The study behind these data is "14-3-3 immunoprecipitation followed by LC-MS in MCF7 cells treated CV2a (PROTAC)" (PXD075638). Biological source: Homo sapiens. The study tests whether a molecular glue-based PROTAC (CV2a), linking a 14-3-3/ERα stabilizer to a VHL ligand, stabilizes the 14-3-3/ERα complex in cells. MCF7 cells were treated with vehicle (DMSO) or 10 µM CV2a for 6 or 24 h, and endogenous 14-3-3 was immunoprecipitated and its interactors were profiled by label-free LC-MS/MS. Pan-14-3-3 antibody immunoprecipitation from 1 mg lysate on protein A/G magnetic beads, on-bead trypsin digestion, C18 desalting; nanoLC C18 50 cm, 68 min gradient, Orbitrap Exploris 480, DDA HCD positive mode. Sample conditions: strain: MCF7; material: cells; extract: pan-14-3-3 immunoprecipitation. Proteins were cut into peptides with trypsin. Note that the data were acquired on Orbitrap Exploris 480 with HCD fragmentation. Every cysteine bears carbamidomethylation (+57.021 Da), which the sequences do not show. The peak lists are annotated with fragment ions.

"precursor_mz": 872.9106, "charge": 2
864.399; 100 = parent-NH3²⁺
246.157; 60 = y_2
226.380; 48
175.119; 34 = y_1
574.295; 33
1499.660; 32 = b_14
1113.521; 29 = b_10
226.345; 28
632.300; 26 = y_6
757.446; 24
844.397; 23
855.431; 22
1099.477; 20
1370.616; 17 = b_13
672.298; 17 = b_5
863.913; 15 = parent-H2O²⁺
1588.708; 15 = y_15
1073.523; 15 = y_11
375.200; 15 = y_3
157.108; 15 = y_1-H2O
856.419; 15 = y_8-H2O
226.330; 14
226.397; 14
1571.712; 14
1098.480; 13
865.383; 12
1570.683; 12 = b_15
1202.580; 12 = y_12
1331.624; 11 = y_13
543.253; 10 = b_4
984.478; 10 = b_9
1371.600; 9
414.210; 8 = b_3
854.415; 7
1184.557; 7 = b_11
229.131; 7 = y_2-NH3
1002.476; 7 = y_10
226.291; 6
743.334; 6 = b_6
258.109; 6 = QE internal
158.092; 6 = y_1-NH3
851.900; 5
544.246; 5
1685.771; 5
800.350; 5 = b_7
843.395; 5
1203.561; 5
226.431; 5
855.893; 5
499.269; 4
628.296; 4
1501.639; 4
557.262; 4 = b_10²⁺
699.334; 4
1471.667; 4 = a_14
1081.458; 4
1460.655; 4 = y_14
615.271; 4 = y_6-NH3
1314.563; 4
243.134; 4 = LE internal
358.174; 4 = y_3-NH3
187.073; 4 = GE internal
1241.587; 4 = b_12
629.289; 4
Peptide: RQEEEAGALEAGEEAR
How sure: secure
Matched intensity: 61%
Bonds covered: 14 of 15
Protein: Myosin-14 (MYH14, Q7Z406)
Residues: 1396-1411
Protein's organism: Homo sapiens
Observed mass: 1743.807 Da
Residues whose order the peaks leave open: A8-L9